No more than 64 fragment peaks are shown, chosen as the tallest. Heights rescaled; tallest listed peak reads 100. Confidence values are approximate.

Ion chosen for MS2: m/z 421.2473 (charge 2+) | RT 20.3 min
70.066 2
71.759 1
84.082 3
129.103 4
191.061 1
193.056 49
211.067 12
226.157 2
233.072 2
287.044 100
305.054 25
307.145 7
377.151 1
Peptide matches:
1) KEGPSPKV (60%)
Peaks accounted for:
70.066	imm. P
84.082	imm. K-17

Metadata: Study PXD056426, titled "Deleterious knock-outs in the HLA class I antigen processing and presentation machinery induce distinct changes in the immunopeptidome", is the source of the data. The sample was obtained from Homo sapiens. Sample conditions: strain: HAP1; material: cultured cells; extract: HLA class I immunopeptides (W6/32 immunoprecipitation). A protease was not used on the sample before the peptides were measured. Note that the data were acquired on Q Exactive HF with HCD fragmentation.